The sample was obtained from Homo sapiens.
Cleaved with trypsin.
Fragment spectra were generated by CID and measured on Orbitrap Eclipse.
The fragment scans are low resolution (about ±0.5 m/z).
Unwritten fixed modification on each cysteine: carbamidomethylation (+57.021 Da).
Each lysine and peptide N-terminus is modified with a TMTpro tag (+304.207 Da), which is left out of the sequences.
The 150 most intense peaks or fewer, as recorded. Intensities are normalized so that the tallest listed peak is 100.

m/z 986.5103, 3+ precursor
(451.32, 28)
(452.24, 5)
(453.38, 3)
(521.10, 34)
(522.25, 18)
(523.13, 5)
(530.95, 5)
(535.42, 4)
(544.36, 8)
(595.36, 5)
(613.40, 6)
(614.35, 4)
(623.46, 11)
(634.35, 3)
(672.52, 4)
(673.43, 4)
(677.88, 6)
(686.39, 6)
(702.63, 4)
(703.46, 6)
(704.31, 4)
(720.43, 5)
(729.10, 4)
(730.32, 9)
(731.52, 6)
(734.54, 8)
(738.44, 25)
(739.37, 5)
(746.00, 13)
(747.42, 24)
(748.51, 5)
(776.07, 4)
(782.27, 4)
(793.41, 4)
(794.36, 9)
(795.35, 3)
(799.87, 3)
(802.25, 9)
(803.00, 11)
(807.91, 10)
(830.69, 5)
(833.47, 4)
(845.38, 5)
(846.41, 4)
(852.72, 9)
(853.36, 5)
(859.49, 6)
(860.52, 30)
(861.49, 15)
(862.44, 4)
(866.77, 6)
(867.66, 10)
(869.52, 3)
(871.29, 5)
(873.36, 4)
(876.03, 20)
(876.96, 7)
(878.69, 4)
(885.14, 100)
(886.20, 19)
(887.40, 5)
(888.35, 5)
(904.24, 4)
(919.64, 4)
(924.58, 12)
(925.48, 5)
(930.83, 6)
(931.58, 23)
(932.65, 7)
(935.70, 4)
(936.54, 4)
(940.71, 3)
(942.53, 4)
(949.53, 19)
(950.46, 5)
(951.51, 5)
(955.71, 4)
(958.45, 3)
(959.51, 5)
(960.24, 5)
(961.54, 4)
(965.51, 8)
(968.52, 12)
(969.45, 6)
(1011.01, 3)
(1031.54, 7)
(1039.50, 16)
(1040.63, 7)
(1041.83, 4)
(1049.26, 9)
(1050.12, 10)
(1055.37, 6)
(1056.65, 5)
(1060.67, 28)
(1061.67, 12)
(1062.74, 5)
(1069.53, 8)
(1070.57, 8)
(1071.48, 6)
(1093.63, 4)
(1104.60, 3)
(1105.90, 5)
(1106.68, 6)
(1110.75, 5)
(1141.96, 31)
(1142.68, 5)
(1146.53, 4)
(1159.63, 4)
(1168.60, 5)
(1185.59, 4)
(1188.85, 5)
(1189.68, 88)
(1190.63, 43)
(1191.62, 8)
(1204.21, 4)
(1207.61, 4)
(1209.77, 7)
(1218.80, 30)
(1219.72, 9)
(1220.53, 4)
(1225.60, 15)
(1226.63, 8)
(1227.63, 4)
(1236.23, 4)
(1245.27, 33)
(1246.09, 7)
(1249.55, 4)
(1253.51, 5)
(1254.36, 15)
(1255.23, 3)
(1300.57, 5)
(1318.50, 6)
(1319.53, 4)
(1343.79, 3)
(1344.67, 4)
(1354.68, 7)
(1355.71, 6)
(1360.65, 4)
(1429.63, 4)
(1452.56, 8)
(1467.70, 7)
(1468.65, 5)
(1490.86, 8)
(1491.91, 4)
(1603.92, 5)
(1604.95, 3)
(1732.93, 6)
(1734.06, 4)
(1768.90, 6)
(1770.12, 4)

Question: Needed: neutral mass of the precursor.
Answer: Applying (m/z − 1.00728) × 3 yields 2956.509 Da.

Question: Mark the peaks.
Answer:
451.32 y1
452.24 y1 iso1
521.10 b2
623.46 y3
634.35 b3
720.43 y4-H2O
738.44 y4
739.37 y4 iso1
746.00 b11^2+
747.42 b4
748.51 b4 iso1
802.25 b12^2+
807.91 y12^2+
860.52 b5
861.49 b5 iso1
876.03 y14-H2O^2+
885.14 y14^2+
924.58 y6
925.48 y6 iso1
931.58 b6
932.65 b6 iso1
949.53 y15^2+
1039.50 y7
1040.63 y7 iso1
1049.26 y17^2+
1060.67 b7
1061.67 b7 iso1
1168.60 y8
1189.68 b8
1190.63 b8 iso1
1207.61 y9-H2O
1218.80 b20^2+
1225.60 y9
1226.63 y9 iso1
1245.27 b21-H2O^2+
1254.36 b21^2+
1343.79 b10
1354.68 y10
1355.71 y10 iso1
1467.70 y11
1468.65 y11 iso1
1490.86 b11
1491.91 b11 iso1
1603.92 b12
1604.95 b12 iso1
1732.93 b13
1734.06 b13 iso1
1768.90 y14

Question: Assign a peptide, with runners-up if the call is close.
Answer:
1. SELLLAEEPGFLEGEDGEDTAK: 99%

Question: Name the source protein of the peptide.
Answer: WD repeat-containing protein 46 (WDR46, O15213), residues 149 to 170.

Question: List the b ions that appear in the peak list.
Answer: b2, b3, b4, b5, b6, b7, b8, b10, b11, b12, b13, b20 and b21.